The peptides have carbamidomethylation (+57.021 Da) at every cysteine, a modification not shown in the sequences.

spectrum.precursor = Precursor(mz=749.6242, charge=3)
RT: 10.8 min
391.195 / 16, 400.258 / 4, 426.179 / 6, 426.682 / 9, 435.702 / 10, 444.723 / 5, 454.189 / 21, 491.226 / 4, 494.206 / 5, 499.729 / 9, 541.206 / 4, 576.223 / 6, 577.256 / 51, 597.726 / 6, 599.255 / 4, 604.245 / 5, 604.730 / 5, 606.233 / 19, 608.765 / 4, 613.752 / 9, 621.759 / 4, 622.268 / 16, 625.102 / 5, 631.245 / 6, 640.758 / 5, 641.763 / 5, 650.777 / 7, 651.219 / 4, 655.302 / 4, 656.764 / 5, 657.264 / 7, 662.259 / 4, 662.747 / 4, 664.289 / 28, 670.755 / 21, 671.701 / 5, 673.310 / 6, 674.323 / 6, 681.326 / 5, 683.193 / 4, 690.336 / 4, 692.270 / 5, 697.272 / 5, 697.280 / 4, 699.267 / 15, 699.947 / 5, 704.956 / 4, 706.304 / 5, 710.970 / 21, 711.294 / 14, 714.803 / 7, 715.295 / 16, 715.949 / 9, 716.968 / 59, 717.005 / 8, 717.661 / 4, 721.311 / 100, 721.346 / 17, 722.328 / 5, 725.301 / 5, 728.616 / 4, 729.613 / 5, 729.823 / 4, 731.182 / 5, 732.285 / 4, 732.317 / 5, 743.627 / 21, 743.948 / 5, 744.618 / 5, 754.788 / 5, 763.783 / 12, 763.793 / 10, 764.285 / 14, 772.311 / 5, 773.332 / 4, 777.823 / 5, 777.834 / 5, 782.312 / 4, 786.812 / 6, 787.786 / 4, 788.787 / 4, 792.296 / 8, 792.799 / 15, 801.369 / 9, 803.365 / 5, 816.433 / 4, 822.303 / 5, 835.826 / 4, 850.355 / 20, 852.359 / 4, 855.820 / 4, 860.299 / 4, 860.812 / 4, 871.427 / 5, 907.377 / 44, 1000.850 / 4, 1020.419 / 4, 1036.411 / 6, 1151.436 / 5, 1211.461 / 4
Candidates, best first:
  KGDVEGSQS(+79.97)QDEGEGSGESER [0.98]
PTMs: phosphorylation on S9
Calculated monoisotopic mass: 2245.8608 Da
Mass error: -4.5 ppm
Share of listed intensity explained: 61%
From protein: Structural maintenance of chromosomes protein 3 (SMC3, Q9UQE7)
Observed mass: 2245.851 Da
Ions assigned: y7 at 721.311 | parent-98^3+ at 716.968 | y5 at 577.256 | y9 at 907.377 | y6 at 664.289 | b12^2+ at 670.755 | parent-18^3+ at 743.627 | y9^2+ at 454.189 | y8 at 850.355 | b11^2+ at 606.233 | y3 at 391.195 | b13^2+ at 699.267 | b15^2+ M+1 at 792.799 | b14^2+ M+1 at 764.285 | b14^2+ at 763.783 | b9-98^2+ at 435.702 | b10-98^2+ at 499.729 | b8 at 801.369 | b15^2+ at 792.296 | b14-98^2+ at 714.803 | y10 at 1036.411 | y11^2+ at 576.223 | b11-17^2+ at 597.726 | b16-98^2+ at 786.812 | y12-18^2+ at 631.245 | b7 at 673.310 | y15-18^2+ at 822.303 | y11 at 1151.436 | parent-17^3+ at 743.948 | b14-18^2+ at 754.788 | b7-18 at 655.302 | b17-17^2+ at 855.820 | b11 at 1211.461 | y15-98^2+ at 782.312 | y14^2+ at 787.786 | b16^2+ at 835.826 | b12-98^2+ at 621.759

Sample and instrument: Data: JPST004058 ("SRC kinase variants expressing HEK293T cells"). Species sampled: Homo sapiens. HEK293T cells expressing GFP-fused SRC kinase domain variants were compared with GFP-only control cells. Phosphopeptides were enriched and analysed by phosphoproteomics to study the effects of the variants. Sample conditions: strain: HEK293T; material: cell lysate; extract: TiO2 phosphopeptide enrichment. Proteolysis: trypsin.